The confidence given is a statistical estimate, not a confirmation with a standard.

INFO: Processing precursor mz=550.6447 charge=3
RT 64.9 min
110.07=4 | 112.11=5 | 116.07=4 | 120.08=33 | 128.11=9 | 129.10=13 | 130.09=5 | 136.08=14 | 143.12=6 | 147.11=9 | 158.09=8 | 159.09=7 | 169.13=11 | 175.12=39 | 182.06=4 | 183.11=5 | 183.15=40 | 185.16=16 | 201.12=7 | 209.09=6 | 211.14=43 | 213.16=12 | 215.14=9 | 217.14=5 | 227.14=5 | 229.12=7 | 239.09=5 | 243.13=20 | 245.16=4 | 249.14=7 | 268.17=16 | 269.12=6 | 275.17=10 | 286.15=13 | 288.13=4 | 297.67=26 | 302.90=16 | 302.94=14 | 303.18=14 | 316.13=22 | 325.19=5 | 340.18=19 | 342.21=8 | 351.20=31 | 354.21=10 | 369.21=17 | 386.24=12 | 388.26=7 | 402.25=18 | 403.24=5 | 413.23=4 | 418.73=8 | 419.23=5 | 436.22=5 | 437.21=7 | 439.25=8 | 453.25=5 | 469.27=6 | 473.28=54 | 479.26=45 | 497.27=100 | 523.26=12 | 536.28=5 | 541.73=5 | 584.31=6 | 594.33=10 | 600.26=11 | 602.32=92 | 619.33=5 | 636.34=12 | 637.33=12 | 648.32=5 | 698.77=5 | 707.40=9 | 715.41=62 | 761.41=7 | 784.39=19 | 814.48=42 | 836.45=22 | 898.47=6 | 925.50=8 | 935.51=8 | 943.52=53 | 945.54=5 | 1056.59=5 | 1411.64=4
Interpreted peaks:
ion	m/z
y1 +R	175.12
y2 +Q	303.18
y3 +V	402.25
y4 +A	473.28
y5 +E	602.32
y6 +L	715.41
y7 +V	814.48
y8 +E	943.52
y9 +L	1056.59
b2 +[+26.0157]-LA	211.14
b3 +G	268.17
b4 +T	369.21
b5 +Q	497.27
b6 +P	594.33
b7 +L	707.40
b8 +E	836.45
b9 +V	935.51
y1-NH3	158.09
y2-NH3	286.15
y5-H2O	584.31
y8-H2O	925.50
b4-H2O	351.20
b5-H2O	479.26
a1	112.11
a2	183.15
a5	469.27
VL-CO internal	185.16
EV-CO internal	201.12
VL internal	213.16
LE-CO internal	215.14
EV internal	229.12
LE internal	243.13
PLEV internal	439.25
Rank 1: [+26.0157]-LAGTQPLEVLEAVQR (prob. 0.75); alternatively something unlisted (prob. 0.25)

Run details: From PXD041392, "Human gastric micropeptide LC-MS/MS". Sample origin: Homo sapiens. Peptides were produced with trypsin as the protease. Fragmentation was carried out by HCD, with Orbitrap Fusion Lumos as the instrument.